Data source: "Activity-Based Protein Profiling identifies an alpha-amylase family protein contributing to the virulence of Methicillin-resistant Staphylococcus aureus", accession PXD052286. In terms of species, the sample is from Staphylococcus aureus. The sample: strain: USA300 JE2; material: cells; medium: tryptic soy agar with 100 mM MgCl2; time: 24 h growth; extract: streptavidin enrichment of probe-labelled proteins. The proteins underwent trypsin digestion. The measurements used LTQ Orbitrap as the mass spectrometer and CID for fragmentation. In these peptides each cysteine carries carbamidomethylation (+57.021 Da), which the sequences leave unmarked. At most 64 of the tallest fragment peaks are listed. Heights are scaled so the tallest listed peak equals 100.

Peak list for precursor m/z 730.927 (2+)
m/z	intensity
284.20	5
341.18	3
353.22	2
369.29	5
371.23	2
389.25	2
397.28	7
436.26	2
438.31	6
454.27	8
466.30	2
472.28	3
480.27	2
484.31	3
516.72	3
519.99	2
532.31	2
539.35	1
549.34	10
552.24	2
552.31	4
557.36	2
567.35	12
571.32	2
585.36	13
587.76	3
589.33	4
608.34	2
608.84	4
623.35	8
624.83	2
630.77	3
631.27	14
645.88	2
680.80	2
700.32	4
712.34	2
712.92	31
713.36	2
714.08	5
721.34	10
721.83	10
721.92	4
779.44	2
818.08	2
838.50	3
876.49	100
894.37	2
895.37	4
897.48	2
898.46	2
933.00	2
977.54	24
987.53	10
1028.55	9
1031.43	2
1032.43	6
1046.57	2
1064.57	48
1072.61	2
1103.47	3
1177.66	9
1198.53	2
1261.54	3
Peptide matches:
- LGIISTPGVAYLTR	high, 99%
Chemical formula: C67H113N17O19
Cleavages seen: 9 of 13
Protein: Phosphoglucosamine mutase (glmM, P65704)
Protein positions: 76-89
Taxon: Staphylococcus aureus
Measured neutral mass: 1459.839 Da
Residues the ladder does not order: L1-G2, G8-V9, L12-R14
Matched peaks: 284.20 [b3], 369.29 [a4], 371.23 [int GIIS], 389.25 [y3], 397.28 [b4], 466.30 [b5-H2O], 480.27 [y9-H2O++], 484.31 [b5], 552.31 [y4], 557.36 [a6], 567.35 [b6-H2O], 585.36 [b6], 589.33 [y11++], 623.35 [y5], 645.88 [y12++], 721.92 [parent-H2O++], 779.44 [y7], 838.50 [b9], 876.49 [y8], 977.54 [y9], 1046.57 [y10-H2O], 1064.57 [y10], 1072.61 [b11], 1177.66 [y11]